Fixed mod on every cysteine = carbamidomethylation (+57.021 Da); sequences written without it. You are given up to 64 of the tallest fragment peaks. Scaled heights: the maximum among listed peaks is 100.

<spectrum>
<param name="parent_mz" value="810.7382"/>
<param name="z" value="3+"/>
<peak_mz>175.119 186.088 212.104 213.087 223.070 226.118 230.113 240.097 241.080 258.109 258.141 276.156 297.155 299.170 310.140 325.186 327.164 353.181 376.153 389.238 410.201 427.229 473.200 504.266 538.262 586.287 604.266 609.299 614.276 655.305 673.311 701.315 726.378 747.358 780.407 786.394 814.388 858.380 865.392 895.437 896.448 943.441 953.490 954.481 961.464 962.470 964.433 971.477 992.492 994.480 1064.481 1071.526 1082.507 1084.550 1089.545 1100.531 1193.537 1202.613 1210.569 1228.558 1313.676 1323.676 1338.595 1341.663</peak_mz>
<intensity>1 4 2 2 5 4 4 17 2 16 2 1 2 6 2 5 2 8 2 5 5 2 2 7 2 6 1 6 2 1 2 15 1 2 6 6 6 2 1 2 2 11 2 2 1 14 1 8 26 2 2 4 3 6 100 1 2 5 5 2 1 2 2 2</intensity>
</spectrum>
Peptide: EQLGQAEDKTQLPPDYIDLEK
Conf.: 99%
Alternative assignments: none
Formula: C106H168N26O39
Calculated monoisotopic mass: 2429.1962 Da
Error: -1.4 ppm
Residues the ladder does not order: E1-Q2, L3-T10, Y16-I17, E20-K21
Peak annotations: 276.156 [y_2 +EK], 389.238 [y_3 +L], 504.266 [y_4 +D], 780.407 [y_6 +YI], 895.437 [y_7 +D], 992.492 [y_8 +P], 1089.545 [y_9 +P], 1202.613 [y_10 +L], 258.109 [b_2 +EQ], 1100.531 [b_10], 1228.558 [b_11 +Q], 1341.663 [b_12 +L], 258.141 [y_2-H2O], 1071.526 [y_9-H2O], 1313.676 [y_11-NH3], 240.097 [b_2-H2O], 241.080 [b_2-NH3], 353.181 [b_3-H2O], 410.201 [b_4-H2O], 538.262 [b_5-H2O], 609.299 [b_6-H2O], 1082.507 [b_10-H2O], 1210.569 [b_11-H2O], 230.113 [a_2], 186.088 [int GQ], 213.087 [int PD], 299.170 [int QLG], 310.140 [int PPD], 427.229 [int QLGQ], 473.200 [int PPDY], 586.287 [int PPDYI], 701.315 [int PPDYID], 896.448 [y_7 isotope]

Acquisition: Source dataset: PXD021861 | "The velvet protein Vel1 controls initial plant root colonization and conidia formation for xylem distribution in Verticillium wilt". Taxon: Verticillium dahliae JR2. Digested with trypsin. MS used: Q Exactive HF. Charge deconvolution was applied to those fragments whose charge was readable.